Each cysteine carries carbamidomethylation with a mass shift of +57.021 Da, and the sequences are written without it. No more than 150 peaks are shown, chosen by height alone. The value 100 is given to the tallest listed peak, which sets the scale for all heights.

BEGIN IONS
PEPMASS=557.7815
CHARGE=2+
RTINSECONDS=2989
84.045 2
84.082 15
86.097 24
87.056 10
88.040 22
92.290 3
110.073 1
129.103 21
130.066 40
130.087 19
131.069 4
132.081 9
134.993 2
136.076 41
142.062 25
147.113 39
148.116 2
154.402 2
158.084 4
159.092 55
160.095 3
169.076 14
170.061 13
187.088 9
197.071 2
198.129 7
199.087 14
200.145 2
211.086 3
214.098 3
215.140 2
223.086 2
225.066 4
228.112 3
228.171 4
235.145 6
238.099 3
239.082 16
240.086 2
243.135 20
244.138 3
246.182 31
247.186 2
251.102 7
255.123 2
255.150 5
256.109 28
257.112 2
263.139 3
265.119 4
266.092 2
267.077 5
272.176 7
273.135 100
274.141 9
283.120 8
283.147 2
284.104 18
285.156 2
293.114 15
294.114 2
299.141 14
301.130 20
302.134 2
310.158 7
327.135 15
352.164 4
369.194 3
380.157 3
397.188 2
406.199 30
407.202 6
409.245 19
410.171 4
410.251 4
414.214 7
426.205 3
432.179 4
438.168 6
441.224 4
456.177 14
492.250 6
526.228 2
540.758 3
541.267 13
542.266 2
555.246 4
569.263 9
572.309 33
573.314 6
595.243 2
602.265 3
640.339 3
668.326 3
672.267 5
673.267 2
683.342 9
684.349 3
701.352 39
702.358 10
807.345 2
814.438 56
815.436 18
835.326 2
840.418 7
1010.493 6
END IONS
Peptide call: NWLEYYVK
Match confidence: 99%
Molecular formula: C55H75N11O14 | Calculated monoisotopic mass: 1113.5495 Da | Error: -0.9 ppm | Share of listed intensity explained: 69% | Bonds covered: 6 of 7 | Residues the ladder does not order: N1-W2
Annotation: 84.045: E-18 immonium, 84.082: K-17 immonium, 86.097: L/I immonium, 87.056: a1, 129.103: y1-18, 130.087: y1-17, 136.076: Y immonium, 147.113: y1, 148.116: y1 M+1, 159.092: W immonium, 160.095: W immonium M+1, 215.140: int LE-28, 228.171: y2-18, 235.145: int YV-28, 243.135: int LE, 244.138: int LE M+1, 246.182: y2, 247.186: y2 M+1, 263.139: int YV, 265.119: int EY-28, 273.135: a2, 274.141: a2 M+1, 283.120: b2-18, 284.104: b2-17, 293.114: int EY, 294.114: int EY M+1, 299.141: int YY-28, 301.130: b2, 302.134: b2 M+1, 327.135: int YY, 397.188: b3-17, 406.199: int LEY, 407.202: int LEY M+1, 409.245: y3, 410.251: y3 M+1, 414.214: b3, 426.205: int YYV, 438.168: int EYY-18, 456.177: int EYY, 492.250: y7-17^2, 526.228: b4-17, 555.246: int EYYV, 569.263: int LEYY, 572.309: y4, 573.314: y4 M+1, 683.342: y5-18, 684.349: y5-18 M+1, 701.352: y5, 702.358: y5 M+1, 814.438: y6, 815.436: y6 M+1

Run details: Organism of origin: Fusarium graminearum. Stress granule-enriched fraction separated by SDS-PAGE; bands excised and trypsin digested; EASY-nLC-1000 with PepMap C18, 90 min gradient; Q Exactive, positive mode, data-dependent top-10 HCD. Recorded for this sample: extract: stress granule-enriched fraction. The digestion used trypsin. Instrument | Q Exactive.